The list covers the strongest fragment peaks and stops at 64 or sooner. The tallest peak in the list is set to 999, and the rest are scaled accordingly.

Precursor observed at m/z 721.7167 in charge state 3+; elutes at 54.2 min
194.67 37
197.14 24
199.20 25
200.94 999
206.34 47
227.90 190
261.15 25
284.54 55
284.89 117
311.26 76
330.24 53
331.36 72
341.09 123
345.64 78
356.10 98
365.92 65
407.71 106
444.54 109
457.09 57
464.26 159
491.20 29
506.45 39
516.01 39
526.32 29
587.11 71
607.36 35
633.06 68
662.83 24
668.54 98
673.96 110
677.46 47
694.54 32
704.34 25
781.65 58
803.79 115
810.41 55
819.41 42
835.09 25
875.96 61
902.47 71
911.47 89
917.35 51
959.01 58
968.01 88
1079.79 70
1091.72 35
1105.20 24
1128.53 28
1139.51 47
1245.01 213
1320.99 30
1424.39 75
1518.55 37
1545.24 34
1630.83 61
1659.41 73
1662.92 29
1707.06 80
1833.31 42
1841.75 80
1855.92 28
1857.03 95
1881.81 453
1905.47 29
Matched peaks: none made
Ranked matches: unknown

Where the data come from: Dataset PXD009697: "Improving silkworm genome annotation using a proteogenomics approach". Sampled organism(s): Bombyx mori. Protease: trypsin. What were the spectra measured on? LTQ Orbitrap.